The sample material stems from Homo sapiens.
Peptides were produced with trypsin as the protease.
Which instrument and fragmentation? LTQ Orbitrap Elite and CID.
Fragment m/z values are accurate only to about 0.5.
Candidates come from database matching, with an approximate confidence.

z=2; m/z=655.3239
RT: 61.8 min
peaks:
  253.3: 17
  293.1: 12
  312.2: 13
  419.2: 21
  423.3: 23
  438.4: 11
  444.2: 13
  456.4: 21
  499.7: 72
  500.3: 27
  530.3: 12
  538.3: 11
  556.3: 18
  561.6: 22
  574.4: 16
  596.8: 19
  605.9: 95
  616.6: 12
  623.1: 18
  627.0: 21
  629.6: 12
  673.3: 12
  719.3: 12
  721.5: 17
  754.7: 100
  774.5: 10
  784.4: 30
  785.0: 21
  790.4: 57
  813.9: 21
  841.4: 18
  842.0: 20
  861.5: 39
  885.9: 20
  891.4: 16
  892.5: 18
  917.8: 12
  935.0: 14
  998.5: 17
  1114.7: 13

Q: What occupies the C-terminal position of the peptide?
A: The residue is arginine (R).

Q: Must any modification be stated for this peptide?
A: None.

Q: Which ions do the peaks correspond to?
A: y3 = 419.2; y4 = 556.3; y5 = 719.3; y6 = 790.4; y7 = 861.5; y8 = 998.5; y8^2 = 499.7; y10^2 = 605.9; b3 = 312.2; b8 = 891.4; y4-H2O = 538.3

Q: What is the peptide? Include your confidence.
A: VPDHAAYHPFR [0.99]

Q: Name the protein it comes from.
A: Inter-alpha-trypsin inhibitor heavy chain H4 (ITIH4, Q14624), residues 678 to 688.

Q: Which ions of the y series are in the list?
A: y3, y4, y5, y6, y7, y8 and y10.

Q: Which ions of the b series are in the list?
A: b3 and b8.

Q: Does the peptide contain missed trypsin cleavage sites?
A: Zero missed sites.